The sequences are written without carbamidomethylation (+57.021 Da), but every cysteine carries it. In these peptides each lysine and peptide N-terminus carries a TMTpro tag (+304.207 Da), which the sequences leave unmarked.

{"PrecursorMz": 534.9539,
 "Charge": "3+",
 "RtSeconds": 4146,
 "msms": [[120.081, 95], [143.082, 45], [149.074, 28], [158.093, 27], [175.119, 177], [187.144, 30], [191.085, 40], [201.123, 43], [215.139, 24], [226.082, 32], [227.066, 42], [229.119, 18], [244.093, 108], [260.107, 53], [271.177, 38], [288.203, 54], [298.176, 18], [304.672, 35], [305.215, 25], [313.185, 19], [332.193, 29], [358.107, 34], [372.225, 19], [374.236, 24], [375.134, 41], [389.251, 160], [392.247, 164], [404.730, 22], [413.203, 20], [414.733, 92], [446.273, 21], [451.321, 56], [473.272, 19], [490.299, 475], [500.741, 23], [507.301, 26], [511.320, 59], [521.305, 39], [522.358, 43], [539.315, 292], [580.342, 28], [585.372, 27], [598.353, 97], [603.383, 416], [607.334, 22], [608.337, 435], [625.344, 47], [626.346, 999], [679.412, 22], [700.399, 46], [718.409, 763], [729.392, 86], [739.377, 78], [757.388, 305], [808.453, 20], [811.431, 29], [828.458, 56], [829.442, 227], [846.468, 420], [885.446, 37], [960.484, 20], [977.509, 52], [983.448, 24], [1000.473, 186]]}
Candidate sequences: {"SFSMQDLTTIR": "99%"}
Elemental formula: C63[13C]7H116N16[15N]2O22S
Theoretical neutral mass: 1601.8408 Da
Error: -0.6 ppm
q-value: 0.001
Neutral mass: 1601.840 Da
Order not shown by the fragments: none
Fragment assignments:
m/z 175.12: y1
m/z 288.20: y2
m/z 389.25: y3
m/z 490.30: y4
m/z 603.38: y5
m/z 718.41: y6
m/z 846.47: y7
m/z 977.51: y8
m/z 392.25: b1
m/z 539.32: b2
m/z 626.35: b3
m/z 757.39: b4
m/z 885.45: b5
m/z 1000.47: b6
m/z 158.09: y1-NH3
m/z 271.18: y2-NH3
m/z 372.23: y3-NH3
m/z 473.27: y4-NH3
m/z 585.37: y5-H2O
m/z 700.40: y6-H2O
m/z 828.46: y7-H2O
m/z 829.44: y7-NH3
m/z 414.73: y7-H2O++
m/z 960.48: y8-NH3
m/z 521.31: b2-H2O
m/z 608.34: b3-H2O
m/z 739.38: b4-H2O
m/z 983.45: b6-NH3
m/z 511.32: a2
m/z 598.35: a3
m/z 729.39: a4
m/z 187.14: internal LT-CO
m/z 201.12: internal DL-CO
m/z 215.14: internal LT
m/z 229.12: internal DL
m/z 244.09: internal QD
m/z 260.11: internal MQ
m/z 375.13: internal MQD
m/z 120.08: F immonium
m/z 305.22: whole tag

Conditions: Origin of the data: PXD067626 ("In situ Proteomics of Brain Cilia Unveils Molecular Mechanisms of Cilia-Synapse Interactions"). Sampled organism(s): Mus musculus. The sample: extract: streptavidin-enriched biotinylated proteins; fraction: fraction 8. For digestion, trypsin was used. Fragmentation method: HCD.